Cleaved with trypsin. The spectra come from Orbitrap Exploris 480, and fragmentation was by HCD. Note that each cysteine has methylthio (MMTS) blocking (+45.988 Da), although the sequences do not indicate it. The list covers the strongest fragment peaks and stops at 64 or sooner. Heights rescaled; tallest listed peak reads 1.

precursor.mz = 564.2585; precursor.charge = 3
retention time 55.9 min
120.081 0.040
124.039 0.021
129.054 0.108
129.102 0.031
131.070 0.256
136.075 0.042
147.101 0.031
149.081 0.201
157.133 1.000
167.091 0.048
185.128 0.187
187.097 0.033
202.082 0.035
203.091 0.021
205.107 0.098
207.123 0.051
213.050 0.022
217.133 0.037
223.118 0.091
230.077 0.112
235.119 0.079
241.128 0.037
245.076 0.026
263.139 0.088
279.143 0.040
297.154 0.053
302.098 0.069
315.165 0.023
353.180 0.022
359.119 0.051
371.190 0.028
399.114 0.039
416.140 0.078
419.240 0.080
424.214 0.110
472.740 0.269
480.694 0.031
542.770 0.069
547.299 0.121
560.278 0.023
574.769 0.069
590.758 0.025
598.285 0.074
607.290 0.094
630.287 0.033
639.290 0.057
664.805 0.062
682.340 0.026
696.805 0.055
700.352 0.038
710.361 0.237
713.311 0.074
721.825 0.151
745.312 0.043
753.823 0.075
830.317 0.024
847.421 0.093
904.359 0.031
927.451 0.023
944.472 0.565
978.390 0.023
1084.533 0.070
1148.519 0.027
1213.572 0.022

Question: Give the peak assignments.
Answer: y2+ +PF at 263.14, y3+ +R at 419.24, y4+ +Q at 547.30, y5+ +Y at 710.36, y6+ +H at 847.42, y6++ at 424.21, y7+ +P at 944.47, y7++ at 472.74, y9+ +GM(+15.99) at 1148.52, y9++ at 574.77, y10++ +E at 639.29, y11++ +D at 696.81, y12++ +N at 753.82, b2+ +AI at 185.13, y7-NH3+ at 927.45, y9-CH4SO+ at 1084.53, y9-CH4SO++ at 542.77, y10-CH4SO+ at 1213.57, y10-CH4SO++ at 607.29, y10-H2O++ at 630.29, y11-CH4SO++ at 664.81, y12-CH4SO++ at 721.83, y12-NH3++ at 745.31, a2+ at 157.13, internal ND-CO at 202.08, internal PH-CO at 207.12, internal ND at 230.08, internal PH at 235.12, internal DE at 245.08, internal DEG at 302.10, internal NDE at 359.12, internal NDEG at 416.14, internal PHYQR at 682.34, Imm-F at 120.08, Imm-Y at 136.08

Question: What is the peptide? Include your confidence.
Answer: AINDEGM(+15.99)PHYQRPF [near certain, 99%]

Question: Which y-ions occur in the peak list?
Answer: y2, y3, y4, y5, y6, y7, y9, y10, y11 and y12.